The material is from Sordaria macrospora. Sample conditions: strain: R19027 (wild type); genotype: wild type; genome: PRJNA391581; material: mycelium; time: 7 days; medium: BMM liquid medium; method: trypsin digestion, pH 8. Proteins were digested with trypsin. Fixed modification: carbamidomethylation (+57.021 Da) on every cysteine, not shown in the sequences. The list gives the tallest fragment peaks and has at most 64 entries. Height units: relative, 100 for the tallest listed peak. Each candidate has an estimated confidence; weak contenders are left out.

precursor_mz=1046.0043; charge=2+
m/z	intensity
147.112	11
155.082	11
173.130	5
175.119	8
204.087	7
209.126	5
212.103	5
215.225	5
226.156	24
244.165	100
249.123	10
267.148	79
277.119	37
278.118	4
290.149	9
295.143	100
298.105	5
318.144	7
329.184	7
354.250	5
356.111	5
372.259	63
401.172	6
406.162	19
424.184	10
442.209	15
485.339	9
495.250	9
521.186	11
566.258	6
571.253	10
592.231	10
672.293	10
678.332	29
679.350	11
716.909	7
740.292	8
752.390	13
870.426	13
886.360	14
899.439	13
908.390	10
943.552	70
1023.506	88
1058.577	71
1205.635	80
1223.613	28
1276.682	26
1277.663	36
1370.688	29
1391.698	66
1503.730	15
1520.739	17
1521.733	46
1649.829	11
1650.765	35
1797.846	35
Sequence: FFFEEDAFDSSGNLIKPK, 99%
Precursor error: -2.7 ppm; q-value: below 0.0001; Source protein: Phytanoyl-CoA dioxygenase (SMACR_04372, A0A8S8ZDE0); Residues: 84-101; Taxon: Sordaria macrospora; Order taken from the database: S10-L14
Fragment annotation:
147.112	11	y1
155.082	11	unknown
173.130	5	unknown
175.119	8	unknown
204.087	7	unknown
209.126	5	unknown
212.103	5	unknown
215.225	5	unknown
226.156	24	y2-H2O
244.165	100	y2
249.123	10	int(FE-CO)
267.148	79	a2
277.119	37	int(FE)
278.118	4	unknown
290.149	9	unknown
295.143	100	b2
298.105	5	unknown
318.144	7	unknown
329.184	7	unknown
354.250	5	y3-H2O
356.111	5	unknown
372.259	63	y3
401.172	6	unknown
406.162	19	unknown
424.184	10	int(FFE)
442.209	15	b3
485.339	9	y4
495.250	9	unknown
521.186	11	int(FEED)
566.258	6	unknown
571.253	10	b4
592.231	10	unknown
672.293	10	unknown
678.332	29	unknown
679.350	11	unknown
716.909	7	unknown
740.292	8	unknown
752.390	13	unknown
870.426	13	unknown
886.360	14	b7
899.439	13	unknown
908.390	10	unknown
943.552	70	y9
1023.506	88	unknown
1058.577	71	y10
1205.635	80	y11
1223.613	28	unknown
1276.682	26	y12
1277.663	36	unknown
1370.688	29	unknown
1391.698	66	y13
1503.730	15	y14-NH3
1520.739	17	y14
1521.733	46	unknown
1649.829	11	unknown
1650.765	35	unknown
1797.846	35	unknown